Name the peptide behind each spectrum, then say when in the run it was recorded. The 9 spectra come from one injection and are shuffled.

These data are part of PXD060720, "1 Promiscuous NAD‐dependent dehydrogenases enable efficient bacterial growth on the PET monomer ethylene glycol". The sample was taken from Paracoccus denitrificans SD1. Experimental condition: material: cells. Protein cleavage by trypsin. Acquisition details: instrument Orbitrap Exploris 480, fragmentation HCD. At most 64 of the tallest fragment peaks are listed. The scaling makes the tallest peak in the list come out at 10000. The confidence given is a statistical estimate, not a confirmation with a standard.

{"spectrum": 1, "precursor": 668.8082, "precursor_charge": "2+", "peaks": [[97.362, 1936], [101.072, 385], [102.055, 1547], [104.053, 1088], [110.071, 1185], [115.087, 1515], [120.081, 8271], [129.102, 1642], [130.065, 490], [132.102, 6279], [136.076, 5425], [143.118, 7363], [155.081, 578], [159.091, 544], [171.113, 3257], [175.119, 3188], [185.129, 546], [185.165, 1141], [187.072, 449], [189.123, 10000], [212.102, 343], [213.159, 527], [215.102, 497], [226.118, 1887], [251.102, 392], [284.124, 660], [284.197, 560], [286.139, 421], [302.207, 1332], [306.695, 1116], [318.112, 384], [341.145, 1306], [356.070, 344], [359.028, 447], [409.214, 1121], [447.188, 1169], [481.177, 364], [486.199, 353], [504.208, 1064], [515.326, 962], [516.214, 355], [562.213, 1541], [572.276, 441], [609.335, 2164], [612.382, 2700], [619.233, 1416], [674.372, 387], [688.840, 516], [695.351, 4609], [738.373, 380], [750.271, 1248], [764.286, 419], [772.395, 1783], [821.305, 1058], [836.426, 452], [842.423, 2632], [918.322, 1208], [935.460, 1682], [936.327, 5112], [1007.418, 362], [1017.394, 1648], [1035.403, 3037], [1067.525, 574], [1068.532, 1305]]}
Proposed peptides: {"GPGEYDMADVLGL": "near certain"}
Identified fragments:
ion	m/z
imm. E	102.055
imm. M	104.053
y1	132.102
imm. Y	136.076
b2	155.081
y2-H2O	171.113
y2	189.123
b3	212.102
internal PGE	284.124
y3-H2O	284.197
internal ADV	286.139
y3	302.207
internal DMA	318.112
b4	341.145
internal PGEY	447.188
internal YDMA	481.177
b5-H2O	486.199
b5	504.208
internal PGEYD	562.213
b6	619.233
b7	750.271
b8	821.305
b9-H2O	918.322
b9	936.327
b10-H2O	1017.394
b10	1035.403
RT: 96.3 min

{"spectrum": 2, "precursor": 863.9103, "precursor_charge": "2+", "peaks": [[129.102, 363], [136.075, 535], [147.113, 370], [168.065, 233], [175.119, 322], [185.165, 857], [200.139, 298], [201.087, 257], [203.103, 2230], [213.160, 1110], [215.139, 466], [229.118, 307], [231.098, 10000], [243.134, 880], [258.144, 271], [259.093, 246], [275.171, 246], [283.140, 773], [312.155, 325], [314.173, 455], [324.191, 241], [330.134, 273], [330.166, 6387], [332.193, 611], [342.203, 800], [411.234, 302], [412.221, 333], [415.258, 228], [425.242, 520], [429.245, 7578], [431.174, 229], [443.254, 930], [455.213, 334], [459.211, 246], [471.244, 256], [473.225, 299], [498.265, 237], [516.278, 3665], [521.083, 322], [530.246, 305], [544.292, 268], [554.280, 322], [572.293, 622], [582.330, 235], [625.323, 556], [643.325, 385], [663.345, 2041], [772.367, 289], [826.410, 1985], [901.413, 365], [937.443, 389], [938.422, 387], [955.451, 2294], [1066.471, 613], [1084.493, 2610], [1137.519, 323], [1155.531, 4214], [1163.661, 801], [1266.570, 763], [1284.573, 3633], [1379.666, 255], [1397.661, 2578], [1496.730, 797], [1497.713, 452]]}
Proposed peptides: {"TEVLEAEEYFSPGQK": "near certain"}
Identified fragments:
ion	m/z
y1-H2O	129.102
imm. Y	136.075
y1	147.113
internal VL-CO	185.165
internal EA	201.087
a2	203.103
internal VL	213.160
internal LE-CO	215.139
internal EV	229.118
b2	231.098
internal LE	243.134
y2-NH3	258.144
internal EE	259.093
y2	275.171
internal PGQ	283.140
b3-H2O	312.155
internal LEA	314.173
internal EVL-H2O	324.191
b3	330.166
y3	332.193
internal EVL	342.203
y4-H2O	411.234
y4-NH3	412.221
b4-H2O	425.242
y4	429.245
b4	443.254
internal EVLE	471.244
y5-H2O	498.265
y5	516.278
b5-H2O	554.280
b5	572.293
b6-H2O	625.323
b6	643.325
y6	663.345
b7	772.367
y7	826.410
b8	901.413
y8-H2O	937.443
y8-NH3	938.422
y8	955.451
y9	1084.493
y10-H2O	1137.519
y10	1155.531
y11-H2O	1266.570
y11	1284.573
y12	1397.661
y13	1496.730
RT: 61.7 min

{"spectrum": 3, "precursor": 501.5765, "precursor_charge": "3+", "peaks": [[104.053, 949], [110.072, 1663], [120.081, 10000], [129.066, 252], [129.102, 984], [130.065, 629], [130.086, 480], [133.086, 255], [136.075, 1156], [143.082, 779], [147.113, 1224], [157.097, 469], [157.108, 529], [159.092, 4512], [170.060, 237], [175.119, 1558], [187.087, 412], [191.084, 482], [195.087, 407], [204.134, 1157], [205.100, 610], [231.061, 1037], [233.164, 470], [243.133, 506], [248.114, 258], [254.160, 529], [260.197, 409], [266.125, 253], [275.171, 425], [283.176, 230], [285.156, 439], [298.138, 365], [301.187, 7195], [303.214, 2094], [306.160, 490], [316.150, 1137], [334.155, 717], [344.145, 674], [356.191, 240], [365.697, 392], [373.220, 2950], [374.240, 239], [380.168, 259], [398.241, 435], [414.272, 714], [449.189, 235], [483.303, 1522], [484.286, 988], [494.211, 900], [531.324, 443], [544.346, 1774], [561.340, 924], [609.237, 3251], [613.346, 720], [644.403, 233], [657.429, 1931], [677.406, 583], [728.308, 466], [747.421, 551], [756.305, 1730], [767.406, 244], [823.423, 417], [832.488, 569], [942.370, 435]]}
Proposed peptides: {"HGAGGNDFWFIPGK": "near certain"}
Identified fragments:
ion	m/z
imm. H	110.072
imm. F	120.081
internal GA	129.066
y1-H2O	129.102
y1-NH3	130.086
y1	147.113
imm. W	159.092
b2	195.087
y2	204.134
b3-H2O	248.114
b3	266.125
y3-H2O	283.176
y3	301.187
internal FW-CO	306.160
internal FW	334.155
y6-NH3++	365.697
b5	380.168
y4	414.272
b6	494.211
y5	561.340
b7	609.237
a8	728.308
y6	747.421
b8	756.305
RT: 71.4 min

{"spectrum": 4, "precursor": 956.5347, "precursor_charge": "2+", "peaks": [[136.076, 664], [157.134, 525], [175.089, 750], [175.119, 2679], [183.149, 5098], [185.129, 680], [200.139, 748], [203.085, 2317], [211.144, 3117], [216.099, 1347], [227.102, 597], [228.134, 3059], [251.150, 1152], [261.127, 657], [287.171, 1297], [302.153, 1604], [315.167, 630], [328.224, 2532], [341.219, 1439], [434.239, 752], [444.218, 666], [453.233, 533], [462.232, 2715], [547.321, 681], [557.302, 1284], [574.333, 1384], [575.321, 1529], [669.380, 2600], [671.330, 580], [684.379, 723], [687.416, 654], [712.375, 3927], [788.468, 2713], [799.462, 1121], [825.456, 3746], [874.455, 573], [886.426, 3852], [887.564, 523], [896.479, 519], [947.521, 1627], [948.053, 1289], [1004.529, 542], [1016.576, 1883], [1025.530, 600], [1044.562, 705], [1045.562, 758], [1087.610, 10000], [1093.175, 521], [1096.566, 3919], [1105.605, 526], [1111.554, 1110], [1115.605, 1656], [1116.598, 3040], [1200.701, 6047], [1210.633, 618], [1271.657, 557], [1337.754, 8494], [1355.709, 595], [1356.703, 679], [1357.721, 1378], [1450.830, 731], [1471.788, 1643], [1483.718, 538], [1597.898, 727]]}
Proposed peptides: {"TGGVFIHIAEVTLGTIQR": "near certain"}
Identified fragments:
ion	m/z
internal IA-CO	157.134
y1	175.119
internal IA	185.129
b3	216.099
internal IH	251.150
a4	287.171
b4	315.167
a5	434.239
b5-H2O	444.218
b5	462.232
a6	547.321
b6-H2O	557.302
y5	574.333
b6	575.321
y12++	669.380
a7	684.379
y6	687.416
b7	712.375
y7	788.468
y14++	799.462
b8	825.456
precursor-H2O++	947.521
y9	1016.576
b10	1025.530
y10	1087.610
y11	1200.701
y12	1337.754
y13	1450.830
y14	1597.898
RT: 104.3 min

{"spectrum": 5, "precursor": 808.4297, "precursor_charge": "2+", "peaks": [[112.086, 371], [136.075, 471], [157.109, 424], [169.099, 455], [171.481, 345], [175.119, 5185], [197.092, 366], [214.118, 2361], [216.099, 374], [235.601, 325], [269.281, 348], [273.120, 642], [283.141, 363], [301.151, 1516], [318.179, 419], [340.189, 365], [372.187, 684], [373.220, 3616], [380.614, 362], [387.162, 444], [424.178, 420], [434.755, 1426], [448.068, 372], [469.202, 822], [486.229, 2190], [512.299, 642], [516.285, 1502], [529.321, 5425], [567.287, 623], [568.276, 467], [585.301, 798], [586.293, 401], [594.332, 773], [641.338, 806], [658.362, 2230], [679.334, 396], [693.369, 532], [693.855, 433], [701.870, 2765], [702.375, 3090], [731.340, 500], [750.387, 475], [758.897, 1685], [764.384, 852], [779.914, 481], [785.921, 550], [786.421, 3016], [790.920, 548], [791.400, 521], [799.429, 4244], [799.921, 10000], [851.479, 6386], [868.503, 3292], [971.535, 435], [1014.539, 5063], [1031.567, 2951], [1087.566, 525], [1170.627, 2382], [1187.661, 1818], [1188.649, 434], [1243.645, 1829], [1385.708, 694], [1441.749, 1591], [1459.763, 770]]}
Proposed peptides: {"VNSQGVYPIERPTR": "near certain"}
Identified fragments:
ion	m/z
imm. R-NH3	112.086
imm. Y	136.075
y1-H2O	157.109
y1	175.119
b2-NH3	197.092
b2	214.118
internal SQ	216.099
internal SQG	273.120
b3-H2O	283.141
b3	301.151
internal PIE	340.189
internal SQGV	372.187
y3	373.220
internal NSQG	387.162
y7++	434.755
b5-NH3	469.202
b5	486.229
y4-NH3	512.299
y8++	516.285
y4	529.321
b6-H2O	567.287
b6-NH3	568.276
b6	585.301
y10++	594.332
y5-NH3	641.338
y5	658.362
y12-NH3++	693.369
y12++	701.870
y12++ isotope	702.375
b7-NH3	731.340
y13-NH3++	750.387
y13++	758.897
precursor-H2O++	799.429
precursor-NH3++	799.921
y7-NH3	851.479
y7	868.503
y8-NH3	1014.539
y8	1031.567
y10-NH3	1170.627
y10	1187.661
b11	1243.645
y12-NH3	1385.708
b13	1441.749
RT: 29.4 min

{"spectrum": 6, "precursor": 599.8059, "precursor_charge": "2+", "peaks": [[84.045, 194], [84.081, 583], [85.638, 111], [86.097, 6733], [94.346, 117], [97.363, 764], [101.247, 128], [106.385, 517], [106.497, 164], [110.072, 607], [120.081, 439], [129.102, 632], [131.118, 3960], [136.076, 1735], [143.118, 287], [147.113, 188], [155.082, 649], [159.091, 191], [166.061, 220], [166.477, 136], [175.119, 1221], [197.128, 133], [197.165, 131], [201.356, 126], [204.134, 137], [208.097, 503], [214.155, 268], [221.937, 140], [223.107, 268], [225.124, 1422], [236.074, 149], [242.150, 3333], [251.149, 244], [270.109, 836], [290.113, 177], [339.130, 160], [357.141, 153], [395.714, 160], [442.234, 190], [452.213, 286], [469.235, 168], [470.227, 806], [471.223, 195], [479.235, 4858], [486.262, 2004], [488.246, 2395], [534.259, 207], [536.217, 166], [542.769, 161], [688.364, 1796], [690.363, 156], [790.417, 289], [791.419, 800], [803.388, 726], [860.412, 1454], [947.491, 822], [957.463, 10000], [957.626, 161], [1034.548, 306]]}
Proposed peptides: {"LQPGDSLPSER": "near certain"}
Identified fragments:
ion	m/z
imm. E-H2O	84.045
imm. L/I	86.097
internal PG	155.082
y1	175.119
a2	214.155
b2-NH3	225.124
b2	242.150
internal PGD	270.109
internal PGDS	357.141
internal PGDSL	470.227
y4-NH3	471.223
y9++	479.235
y4	488.246
y10-H2O++	534.259
y6	688.364
b8-H2O	790.417
y7	803.388
y8	860.412
y9	957.463
RT: 26.6 min

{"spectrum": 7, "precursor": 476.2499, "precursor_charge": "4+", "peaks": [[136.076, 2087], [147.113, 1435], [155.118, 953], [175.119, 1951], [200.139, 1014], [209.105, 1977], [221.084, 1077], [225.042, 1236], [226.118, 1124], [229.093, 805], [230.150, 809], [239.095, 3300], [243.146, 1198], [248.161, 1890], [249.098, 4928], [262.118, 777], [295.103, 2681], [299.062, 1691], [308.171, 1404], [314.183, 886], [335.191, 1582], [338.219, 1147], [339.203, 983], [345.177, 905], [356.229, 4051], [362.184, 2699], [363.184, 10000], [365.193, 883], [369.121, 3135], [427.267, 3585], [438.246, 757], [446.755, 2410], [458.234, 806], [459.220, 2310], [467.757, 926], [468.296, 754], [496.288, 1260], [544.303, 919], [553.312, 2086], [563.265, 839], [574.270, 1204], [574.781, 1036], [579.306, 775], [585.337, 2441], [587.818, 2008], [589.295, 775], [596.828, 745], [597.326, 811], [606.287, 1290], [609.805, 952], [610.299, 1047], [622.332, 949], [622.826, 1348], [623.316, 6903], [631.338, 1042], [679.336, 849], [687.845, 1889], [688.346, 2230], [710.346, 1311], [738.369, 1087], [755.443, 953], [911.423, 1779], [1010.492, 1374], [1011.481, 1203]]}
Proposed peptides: {"KNIATGVAHVNSSFNNTK": "near certain"}
Identified fragments:
ion	m/z
y1	147.113
internal AH	209.105
b2-NH3	226.118
internal NN	229.093
y2-H2O	230.150
b2	243.146
y2	248.161
internal FN	262.118
internal VAH	308.171
b3-H2O	338.219
b3-NH3	339.203
y3-NH3	345.177
b3	356.229
internal GVAH	365.193
b4	427.267
b9-NH3++	438.246
b9++	446.755
y4-H2O	458.234
y4-NH3	459.220
b10++	496.288
b11-H2O++	544.303
b11++	553.312
b6	585.337
b12-H2O++	587.818
b12++	596.828
b12++ isotope	597.326
y5-NH3	606.287
y11++	609.805
y5	623.316
b13-H2O++	631.338
y13-NH3++	679.336
y13++	687.845
y13++ isotope	688.346
y6	710.346
y14++	738.369
b8	755.443
y8	911.423
y9	1010.492
RT: 26.3 min

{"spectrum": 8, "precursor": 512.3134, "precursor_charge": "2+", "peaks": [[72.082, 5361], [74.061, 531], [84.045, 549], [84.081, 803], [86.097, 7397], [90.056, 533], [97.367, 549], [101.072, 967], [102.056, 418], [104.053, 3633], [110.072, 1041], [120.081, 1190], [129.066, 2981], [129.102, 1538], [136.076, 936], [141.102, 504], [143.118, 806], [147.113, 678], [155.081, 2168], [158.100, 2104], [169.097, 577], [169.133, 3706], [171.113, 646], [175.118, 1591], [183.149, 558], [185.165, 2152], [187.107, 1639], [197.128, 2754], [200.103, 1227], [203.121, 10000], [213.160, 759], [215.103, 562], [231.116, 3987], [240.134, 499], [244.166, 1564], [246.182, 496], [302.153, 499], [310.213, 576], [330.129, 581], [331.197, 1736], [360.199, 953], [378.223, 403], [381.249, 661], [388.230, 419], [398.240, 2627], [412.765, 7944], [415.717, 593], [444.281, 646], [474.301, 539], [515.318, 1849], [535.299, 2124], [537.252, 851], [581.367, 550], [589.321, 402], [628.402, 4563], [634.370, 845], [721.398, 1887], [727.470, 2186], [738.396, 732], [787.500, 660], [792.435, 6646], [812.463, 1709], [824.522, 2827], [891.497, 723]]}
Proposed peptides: {"AGAPVLAISPK": "near certain"}
Identified fragments:
ion	m/z
imm. V	72.082
imm. K-NH3	84.081
imm. L/I	86.097
a2	101.072
b2	129.066
y1-H2O	129.102
y1	147.113
b3	200.103
y2	244.166
internal PVL	310.213
y3	331.197
internal APVL	381.249
y8++	412.765
y4	444.281
y5	515.318
internal PVLAIS	581.367
y6	628.402
y7	727.470
y8	824.522
Probably mixed in: MVASVFVNR/2 at m/z 511.78, with y1 175.118, b2 231.116, b3 302.153, y3 388.230, y4 535.299, y5 634.370, y6 721.398, y7 792.435
RT: 45.2 min

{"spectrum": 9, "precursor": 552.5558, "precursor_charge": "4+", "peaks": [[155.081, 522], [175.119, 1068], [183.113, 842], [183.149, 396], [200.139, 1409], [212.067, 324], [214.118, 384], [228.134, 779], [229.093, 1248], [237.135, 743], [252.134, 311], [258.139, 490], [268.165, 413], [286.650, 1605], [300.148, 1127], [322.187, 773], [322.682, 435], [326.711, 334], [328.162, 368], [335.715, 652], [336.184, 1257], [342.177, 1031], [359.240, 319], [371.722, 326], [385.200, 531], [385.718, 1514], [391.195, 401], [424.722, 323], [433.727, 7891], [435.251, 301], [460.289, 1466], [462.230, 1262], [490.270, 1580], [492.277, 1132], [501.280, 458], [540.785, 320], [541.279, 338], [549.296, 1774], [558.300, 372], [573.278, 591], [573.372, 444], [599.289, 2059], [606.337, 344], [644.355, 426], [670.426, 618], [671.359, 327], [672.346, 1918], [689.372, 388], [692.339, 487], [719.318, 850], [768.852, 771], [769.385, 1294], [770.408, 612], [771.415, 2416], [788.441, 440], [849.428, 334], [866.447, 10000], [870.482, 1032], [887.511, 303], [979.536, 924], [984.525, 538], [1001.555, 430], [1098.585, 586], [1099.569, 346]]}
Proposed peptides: {"QVAPHGVVVNNLLPGIHATDR": "near certain"}
Identified fragments:
ion	m/z
internal PG	155.081
y1	175.119
a2	200.139
internal VN	214.118
b2	228.134
internal NN	229.093
b5-H2O++	258.139
internal VAP	268.165
b6-H2O++	286.650
y5++	300.148
internal IHA	322.187
internal VNN	328.162
b7-H2O++	336.184
internal NNL	342.177
y7++	385.200
b8-H2O++	385.718
y3	391.195
y8-H2O++	424.722
y8++	433.727
b9-H2O++	435.251
y4	462.230
y9++	490.270
b10-H2O++	492.277
b10++	501.280
b11-H2O++	549.296
b11++	558.300
b6-NH3	573.278
y5	599.289
b7-H2O	671.359
b7-NH3	672.346
b7	689.372
b8-NH3	771.415
b8	788.441
y8-NH3	849.428
y8	866.447
b9-NH3	870.482
b9	887.511
y9	979.536
b10-NH3	984.525
b10	1001.555
RT: 61.0 min